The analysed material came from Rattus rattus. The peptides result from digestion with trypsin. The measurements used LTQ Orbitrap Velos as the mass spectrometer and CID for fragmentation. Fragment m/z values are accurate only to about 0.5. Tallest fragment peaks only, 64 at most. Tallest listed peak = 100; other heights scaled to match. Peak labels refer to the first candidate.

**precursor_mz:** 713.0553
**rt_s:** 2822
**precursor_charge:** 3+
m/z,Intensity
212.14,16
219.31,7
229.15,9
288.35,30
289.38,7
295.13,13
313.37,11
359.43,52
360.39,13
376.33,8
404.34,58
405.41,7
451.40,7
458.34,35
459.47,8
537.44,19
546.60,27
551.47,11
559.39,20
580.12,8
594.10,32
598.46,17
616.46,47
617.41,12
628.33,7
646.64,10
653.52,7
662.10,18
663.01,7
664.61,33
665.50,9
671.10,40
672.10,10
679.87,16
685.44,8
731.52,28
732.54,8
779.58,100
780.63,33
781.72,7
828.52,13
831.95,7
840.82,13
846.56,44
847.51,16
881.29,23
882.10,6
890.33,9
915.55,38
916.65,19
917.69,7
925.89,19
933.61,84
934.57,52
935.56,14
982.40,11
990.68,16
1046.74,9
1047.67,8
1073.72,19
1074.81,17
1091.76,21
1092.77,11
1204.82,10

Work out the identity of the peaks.
779.58 is b4; 933.61 is y9; 404.34 is b1; 359.43 is y3; 934.57 is y9 M+1; 616.46 is y6; 846.56 is y8; 671.10 is y13-H2O²⁺; 458.34 is y4; 664.61 is b3; 780.63 is b4 M+1; 594.10 is b8-H2O²⁺; 288.35 is y2; 731.52 is y7; 546.60 is b7²⁺; 881.29 is b14-H2O²⁺; 1091.76 is b7; 559.39 is y5; 1073.72 is b7-H2O; 925.89 is b15²⁺; 598.46 is y6-H2O; 847.51 is y8 M+1; 990.68 is b6; 679.87 is y13²⁺; 360.39 is y3 M+1; 828.52 is y8-H2O; 840.82 is b13²⁺; 617.41 is y6 M+1; 551.47 is b2; 1092.77 is b7 M+1; 982.40 is b16²⁺; 646.64 is b9²⁺; 1204.82 is b8; 890.33 is b14²⁺; 1046.74 is y10; 665.50 is b3 M+1; 732.54 is y7 M+1; 459.47 is y4 M+1; 376.33 is a1; 405.41 is b1 M+1

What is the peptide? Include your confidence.
[iTRAQ8plex]-VFLDPNTLSDDGTVALR (99%)

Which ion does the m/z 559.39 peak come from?
At m/z 559.39 the ion is y5, which denotes the last 5 residues (TVALR), charge 1+.

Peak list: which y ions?
y2, y3, y4, y5, y6, y7, y8, y9, y10 and y13.

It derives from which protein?
Prolyl endopeptidase (Prep, O70196, Rattus norvegicus), residues 112 to 128.